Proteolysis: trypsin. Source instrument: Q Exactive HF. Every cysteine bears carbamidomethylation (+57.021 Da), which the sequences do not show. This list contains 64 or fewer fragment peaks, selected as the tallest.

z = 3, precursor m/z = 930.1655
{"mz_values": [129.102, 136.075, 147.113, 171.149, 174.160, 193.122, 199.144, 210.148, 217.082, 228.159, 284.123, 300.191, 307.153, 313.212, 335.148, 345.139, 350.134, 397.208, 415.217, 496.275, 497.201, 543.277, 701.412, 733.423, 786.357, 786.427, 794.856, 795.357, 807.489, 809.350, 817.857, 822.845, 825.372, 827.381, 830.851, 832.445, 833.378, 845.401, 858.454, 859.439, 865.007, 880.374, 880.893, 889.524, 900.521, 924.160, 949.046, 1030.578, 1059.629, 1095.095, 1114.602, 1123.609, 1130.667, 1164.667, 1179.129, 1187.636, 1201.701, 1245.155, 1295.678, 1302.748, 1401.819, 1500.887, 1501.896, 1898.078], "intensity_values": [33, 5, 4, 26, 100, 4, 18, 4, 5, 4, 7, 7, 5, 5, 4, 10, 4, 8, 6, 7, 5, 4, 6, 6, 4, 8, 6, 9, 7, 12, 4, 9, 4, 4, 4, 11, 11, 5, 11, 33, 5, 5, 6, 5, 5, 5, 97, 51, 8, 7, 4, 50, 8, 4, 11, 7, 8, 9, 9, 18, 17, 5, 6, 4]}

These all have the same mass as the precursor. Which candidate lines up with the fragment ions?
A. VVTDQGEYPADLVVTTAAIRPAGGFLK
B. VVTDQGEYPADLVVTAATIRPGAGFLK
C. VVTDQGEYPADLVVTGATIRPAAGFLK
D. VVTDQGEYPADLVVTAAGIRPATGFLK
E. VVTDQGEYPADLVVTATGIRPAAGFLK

VVTDQGEYPADLVVTAAGIRPATGFLK, labeled D. Per candidate, the matched b and y ions number 20 for A, 22 for B, 20 for C, 24 for D and 21 for E.

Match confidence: secure, 99%
What each peak is:
mz,ion
129.102,y(1)-H2O
136.075,Y immonium
147.113,y(1)
171.149,a(2)
199.144,b(2)
217.082,TD internal
284.123,PAD internal
300.191,b(3)
345.139,TDQ internal
350.134,GEY internal
397.208,b(4)-H2O
415.217,b(4)
496.275,PADLV internal
543.277,b(5)
701.412,y(14)²⁺
733.423,y(7)
807.489,y(16)²⁺
865.007,y(17)²⁺
889.524,y(8)
900.521,y(18)²⁺
924.160,p-H2O³⁺
949.046,y(19)²⁺
1030.578,y(20)²⁺
1059.629,y(10)
1095.095,y(21)²⁺
1114.602,y(22)-H2O²⁺
1123.609,y(22)²⁺
1130.667,y(11)
1179.129,y(23)-NH3²⁺
1187.636,y(23)²⁺
1201.701,y(12)
1245.155,y(24)²⁺
1295.678,y(25)²⁺
1302.748,y(13)
1401.819,y(14)
1500.887,y(15)
1501.896,y(15) iso1